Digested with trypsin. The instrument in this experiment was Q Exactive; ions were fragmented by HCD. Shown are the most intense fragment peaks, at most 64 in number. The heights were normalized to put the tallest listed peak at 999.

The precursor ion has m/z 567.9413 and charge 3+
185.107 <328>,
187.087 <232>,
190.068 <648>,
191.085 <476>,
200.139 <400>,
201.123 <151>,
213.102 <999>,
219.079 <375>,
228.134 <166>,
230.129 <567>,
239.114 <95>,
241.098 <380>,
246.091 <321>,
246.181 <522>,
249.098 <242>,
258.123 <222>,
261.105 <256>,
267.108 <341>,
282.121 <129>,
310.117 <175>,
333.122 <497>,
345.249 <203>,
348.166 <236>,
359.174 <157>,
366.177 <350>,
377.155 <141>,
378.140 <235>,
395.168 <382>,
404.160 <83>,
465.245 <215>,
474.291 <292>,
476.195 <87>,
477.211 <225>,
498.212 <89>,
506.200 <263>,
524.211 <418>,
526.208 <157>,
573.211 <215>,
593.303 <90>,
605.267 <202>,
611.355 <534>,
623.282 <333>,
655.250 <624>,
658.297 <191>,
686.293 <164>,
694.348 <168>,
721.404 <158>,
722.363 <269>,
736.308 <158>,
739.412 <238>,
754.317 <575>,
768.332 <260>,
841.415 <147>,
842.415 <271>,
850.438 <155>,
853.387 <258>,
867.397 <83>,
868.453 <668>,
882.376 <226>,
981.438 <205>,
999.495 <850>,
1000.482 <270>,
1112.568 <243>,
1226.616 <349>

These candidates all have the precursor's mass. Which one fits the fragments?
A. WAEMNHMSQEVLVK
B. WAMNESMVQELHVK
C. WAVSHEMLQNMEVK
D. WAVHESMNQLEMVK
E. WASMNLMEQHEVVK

Which one? E, WASMNLMEQHEVVK. The b and y ions that match come to 2 for A, 2 for B, 2 for C, 3 for D and 11 for E.

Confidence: near certain
Identified fragments:
a2: 230.13
y2: 246.18
b2: 258.12
int(SMN): 333.12
y3: 345.25
int(HEV-H2O): 348.17
int(MNL): 359.17
int(HEV): 366.18
int(EQH-H2O): 377.16
int(EQH): 395.17
int(ASMN): 404.16
int(HEVV): 465.25
y4: 474.29
b4: 476.20
int(EQHE): 524.21
int(MEQH): 526.21
b5-NH3: 573.21
y5: 611.36
b6-NH3: 686.29
y6-H2O: 721.40
y6: 739.41
y7-H2O: 850.44
y7: 868.45
y8: 999.50
y9: 1112.57
y10: 1226.62